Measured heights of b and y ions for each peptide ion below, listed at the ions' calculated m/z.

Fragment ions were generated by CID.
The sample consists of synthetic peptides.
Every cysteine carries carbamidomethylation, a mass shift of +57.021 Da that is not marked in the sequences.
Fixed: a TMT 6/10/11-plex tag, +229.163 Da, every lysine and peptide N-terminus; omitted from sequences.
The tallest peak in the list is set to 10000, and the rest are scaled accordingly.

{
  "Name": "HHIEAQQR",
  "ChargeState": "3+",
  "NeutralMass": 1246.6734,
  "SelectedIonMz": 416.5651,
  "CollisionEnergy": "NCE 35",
  "mz": [744.400, 631.316, 617.372, 537.288, 504.288, 502.273, 473.259, 441.233, 431.236, 409.230, 373.711, 372.704, 367.229, 309.190, 303.178, 252.648, 216.122, 175.119],
  "intensity": [1400, 10000, 200, 500, 7798, 4600, 500, 2900, 600, 700, 2800, 2800, 4600, 4600, 300, 5400, 100, 400],
  "annotation": ["y6+", "y5+", "b3+", "b7++", "b2+", "y4+", "b6++", "y7++", "y3+", "b5++", "b4++", "y6++", "b1+", "b3++", "y2+", "b2++", "y3++", "y1+"]
}

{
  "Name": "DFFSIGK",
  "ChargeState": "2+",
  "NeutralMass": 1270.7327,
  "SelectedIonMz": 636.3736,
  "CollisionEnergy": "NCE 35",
  "mz": [927.550, 896.472, 839.450, 780.482, 726.366, 639.334, 546.381, 492.266, 464.279, 433.297, 376.276, 345.197],
  "intensity": [8101, 1801, 3201, 7500, 5298, 1000, 3799, 6201, 3000, 10000, 1899, 6401],
  "annotation": ["y6+", "b6+", "b5+", "y5+", "b4+", "b3+", "y3+", "b2+", "y6++", "y2+", "y1+", "b1+"]
}

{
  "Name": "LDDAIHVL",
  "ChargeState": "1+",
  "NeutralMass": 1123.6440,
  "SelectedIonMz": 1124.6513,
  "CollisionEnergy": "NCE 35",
  "mz": [993.557, 894.488, 782.404, 757.429, 667.377, 644.345, 573.308, 552.350, 458.281],
  "intensity": [10000, 8301, 200, 5498, 200, 2700, 3101, 100, 700],
  "annotation": ["b7+", "b6+", "y7+", "b5+", "y6+", "b4+", "b3+", "y5+", "b2+"]
}